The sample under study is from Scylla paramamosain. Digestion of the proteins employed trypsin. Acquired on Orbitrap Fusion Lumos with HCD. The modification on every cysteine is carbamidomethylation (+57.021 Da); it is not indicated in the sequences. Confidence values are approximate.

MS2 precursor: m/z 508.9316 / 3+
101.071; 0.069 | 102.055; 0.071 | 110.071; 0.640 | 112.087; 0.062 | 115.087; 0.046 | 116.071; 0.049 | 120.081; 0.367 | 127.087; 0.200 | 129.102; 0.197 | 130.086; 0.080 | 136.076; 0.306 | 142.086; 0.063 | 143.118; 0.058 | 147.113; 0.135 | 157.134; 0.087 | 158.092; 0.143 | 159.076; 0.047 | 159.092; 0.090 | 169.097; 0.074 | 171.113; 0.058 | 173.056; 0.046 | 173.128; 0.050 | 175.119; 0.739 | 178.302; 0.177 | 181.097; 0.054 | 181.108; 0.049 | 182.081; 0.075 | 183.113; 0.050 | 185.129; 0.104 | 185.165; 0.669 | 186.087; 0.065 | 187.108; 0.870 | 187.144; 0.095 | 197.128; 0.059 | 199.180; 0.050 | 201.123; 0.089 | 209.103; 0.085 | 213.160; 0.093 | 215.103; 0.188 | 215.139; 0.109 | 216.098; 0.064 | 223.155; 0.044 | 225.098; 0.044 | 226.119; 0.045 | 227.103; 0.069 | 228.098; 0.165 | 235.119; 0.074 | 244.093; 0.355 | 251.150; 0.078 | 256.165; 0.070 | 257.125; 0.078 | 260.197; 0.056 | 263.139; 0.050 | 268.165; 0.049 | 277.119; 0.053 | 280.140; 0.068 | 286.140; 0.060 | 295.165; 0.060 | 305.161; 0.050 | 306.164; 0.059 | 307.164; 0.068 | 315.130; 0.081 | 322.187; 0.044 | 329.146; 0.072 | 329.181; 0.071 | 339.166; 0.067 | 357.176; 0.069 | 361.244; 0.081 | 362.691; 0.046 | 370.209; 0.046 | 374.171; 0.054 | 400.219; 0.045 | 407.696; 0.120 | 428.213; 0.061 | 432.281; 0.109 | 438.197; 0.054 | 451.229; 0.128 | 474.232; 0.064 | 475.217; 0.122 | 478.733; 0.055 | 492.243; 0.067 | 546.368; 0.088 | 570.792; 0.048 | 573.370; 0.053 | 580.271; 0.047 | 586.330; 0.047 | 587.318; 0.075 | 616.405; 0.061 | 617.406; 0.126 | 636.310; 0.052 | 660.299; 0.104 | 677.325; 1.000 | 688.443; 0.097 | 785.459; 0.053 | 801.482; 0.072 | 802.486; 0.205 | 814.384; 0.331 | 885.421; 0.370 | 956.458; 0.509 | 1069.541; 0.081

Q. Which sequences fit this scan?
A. VIGDALAAHPEFER (0.99)

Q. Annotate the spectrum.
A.
y1	175.119
y3	451.229
y3(2+)	226.119
y4	580.271
y5	677.325
y5(2+)	339.166
y6	814.384
y6(2+)	407.696
y7	885.421
y8	956.458
y8(2+)	478.733
y9	1069.541
y10(2+)	570.792
b2	213.160
y1-17	158.092
y5-17	660.299
a2	185.165
int(IG-28)	143.118
int(AL-28)	157.134
int(IG)	171.113
int(GD)	173.056
int(AH-28)	181.108
int(AL)	185.129
int(AH)	209.103
int(PE)	227.103
int(HP)	235.119
int(GDA)	244.093
int(ALA)	256.165
int(EF)	277.119
int(AAH)	280.140
int(IGD)	286.140
int(IGDA)	357.176
int(PEF)	374.171
imm(E)	102.055
imm(H)	110.071
imm(R-17)	112.087
imm(F)	120.081

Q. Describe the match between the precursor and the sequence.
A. The m/z should be 508.9317 in theory, so the error is -0.2 ppm.

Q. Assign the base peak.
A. The ion y5 gives the peak at m/z 677.325; it corresponds to the last 5 residues (PEFER), charge 1+.